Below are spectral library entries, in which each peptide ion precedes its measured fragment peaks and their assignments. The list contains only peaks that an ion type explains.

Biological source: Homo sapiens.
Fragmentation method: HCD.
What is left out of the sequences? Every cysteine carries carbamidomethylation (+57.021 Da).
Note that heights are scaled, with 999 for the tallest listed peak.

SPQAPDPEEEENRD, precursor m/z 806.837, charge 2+
1. 157.10|79 a2
2. 167.08|11 b2-H2O
3. 172.11|21 internal QA-CO
4. 185.09|76 b2
5. 200.10|50 internal QA
6. 213.09|49 internal PD
7. 226.12|129 internal PQ
8. 227.10|11 internal PE
9. 284.12|11 internal APD
10. 295.14|133 b3-H2O
11. 297.15|75 internal PQA
12. 313.15|213 b3
13. 356.19|78 a4
14. 366.18|118 b4-H2O
15. 367.16|20 b4-NH3
16. 384.19|516 b4
17. 404.19|53 y3
18. 509.21|79 y8++
19. 533.23|39 y4
20. 596.26|83 b6
21. 615.25|115 y10++
22. 650.76|70 y11++
23. 662.27|71 y5
24. 705.79|57 y12-H2O++
25. 763.33|88 y13++
26. 791.31|25 y6
27. 1000.37|18 y8-NH3
28. 1017.41|732 y8
29. 1132.44|75 y9
30. 1212.47|14 y10-NH3
31. 1229.49|999 y10
32. 1300.53|180 y11
33. 1411.55|16 y12-NH3
34. 1428.58|43 y12
Confidence: 0.99

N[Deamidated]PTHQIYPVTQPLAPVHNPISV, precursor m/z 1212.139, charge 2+
1. 183.15|79 internal PL-CO
2. 211.14|73 internal PL
3. 252.11|177 internal HN
4. 266.12|132 internal HQ
5. 325.19|78 internal NPI
6. 415.25|185 y4
7. 423.20|135 a4
8. 433.18|86 b4-H2O
9. 448.23|243 internal PVHN
10. 451.19|260 b4
11. 464.22|202 internal PTHQ
12. 529.30|136 y5
13. 542.27|92 internal HQIY
14. 577.31|251 internal PTHQI
15. 579.25|664 b5
16. 658.36|73 internal PVHNPI
17. 664.34|110 a6
18. 666.35|260 y6
19. 674.33|88 b6-H2O
20. 692.33|932 b6
21. 740.37|267 internal PTHQIY
22. 827.40|138 a7
23. 838.37|78 b7-NH3
24. 855.40|999 b7
25. 862.47|678 y8
26. 933.51|192 y9
27. 1005.02|155 b18++
28. 1051.52|115 b9
29. 1055.58|75 y19++
30. 1110.08|79 b20++
31. 1143.65|599 y11
32. 1152.57|76 b10
33. 1154.63|405 y21++
34. 1203.63|157 prec-NH3++
35. 1254.69|108 y12-NH3
36. 1262.62|109 b11-H2O
37. 1280.63|276 b11
38. 1372.75|164 y13
39. 1551.84|71 y15-NH3
40. 1561.80|328 b14
41. 1568.88|986 y15
42. 1731.94|581 y16
43. 1757.92|99 b16
44. 1845.02|227 y17
45. 1894.99|77 b17
46. 1956.06|102 y18-NH3
47. 1973.08|79 y18
Confidence: 0.99

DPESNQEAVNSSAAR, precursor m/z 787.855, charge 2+
1. 175.12|152 y1
2. 185.09|334 a2
3. 213.09|190 b2
4. 227.10|137 internal PE
5. 314.13|96 a3
6. 317.20|76 y3
7. 342.13|549 b3
8. 404.23|140 y4
9. 429.16|109 b4
10. 491.26|116 y5
11. 525.20|108 b5-H2O
12. 543.21|129 b5
13. 605.30|871 y6
14. 671.26|182 b6
15. 704.37|611 y7
16. 775.41|999 y8
17. 779.34|120 prec-NH3++
18. 783.27|146 b7-NH3
19. 871.35|131 b8
20. 904.46|776 y9
21. 1032.51|509 y10
22. 1146.55|511 y11
23. 1233.58|976 y12
24. 1362.64|235 y13
Confidence: 0.99

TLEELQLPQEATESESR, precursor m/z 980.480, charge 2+
1. 175.12|38 y1
2. 187.14|180 a2
3. 197.13|45 b2-H2O
4. 215.14|164 b2
5. 241.08|49 internal EE-H2O
6. 242.15|172 internal LQ
7. 259.09|34 internal EE
8. 262.15|68 y2
9. 326.17|33 b3-H2O
10. 344.18|42 b3
11. 354.17|54 internal LEE-H2O
12. 372.18|48 internal LEE
13. 455.22|76 b4-H2O
14. 473.23|76 b4
15. 478.23|53 y4
16. 500.24|37 internal EELQ
17. 568.30|131 b5-H2O
18. 696.36|41 b6-H2O
19. 779.35|76 y7
20. 809.45|62 b7-H2O
21. 1133.51|999 y10
22. 1246.60|203 y11
23. 1374.65|48 y12
24. 1487.76|60 y13
Confidence: 0.99